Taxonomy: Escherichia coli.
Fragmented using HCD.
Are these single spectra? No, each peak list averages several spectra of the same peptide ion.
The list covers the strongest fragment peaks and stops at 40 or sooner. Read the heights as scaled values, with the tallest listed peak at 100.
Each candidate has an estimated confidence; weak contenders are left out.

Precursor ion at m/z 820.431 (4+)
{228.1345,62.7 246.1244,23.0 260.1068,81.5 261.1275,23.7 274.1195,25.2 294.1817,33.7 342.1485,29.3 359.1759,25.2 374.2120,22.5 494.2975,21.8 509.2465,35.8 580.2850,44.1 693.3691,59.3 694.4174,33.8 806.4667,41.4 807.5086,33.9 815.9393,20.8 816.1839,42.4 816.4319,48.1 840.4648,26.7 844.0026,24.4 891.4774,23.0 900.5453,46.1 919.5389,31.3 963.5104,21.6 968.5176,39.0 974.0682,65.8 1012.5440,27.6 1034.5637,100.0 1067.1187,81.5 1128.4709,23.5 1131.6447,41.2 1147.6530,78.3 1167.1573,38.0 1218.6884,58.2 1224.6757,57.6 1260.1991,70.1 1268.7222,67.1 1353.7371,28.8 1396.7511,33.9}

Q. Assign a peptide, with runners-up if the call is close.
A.
1. QVMQSWADAEWFLNRPALAEKLTVTVFK - 0.99

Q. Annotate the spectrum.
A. {"b2": 228.1345, "SW-CO internal": 246.1244, "MQ internal": 260.1068, "SW internal": 274.1195, "y2": 294.1817, "b3-NH3": 342.1485, "b3": 359.1759, "y4": 494.2975, "y6": 694.4174, "y7": 807.5086, "precursor-H2O^4": 815.9393, "precursor-NH3^4": 816.1839, "precursor-NH3^4 isotope": 816.4319, "y22^3": 840.4648, "y15^2": 844.0026, "y16^2": 900.5453, "y17^2": 974.0682, "y18^2": 1067.1187, "b10-H2O": 1128.4709, "y19^2": 1131.6447, "y20^2": 1167.1573, "y21^2": 1224.6757, "y22^2": 1260.1991, "y24^2": 1396.7511}

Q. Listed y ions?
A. y2, y4, y6, y7, y15, y16, y17, y18, y19, y20, y21, y22 and y24.

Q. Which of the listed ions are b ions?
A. b2 and b3.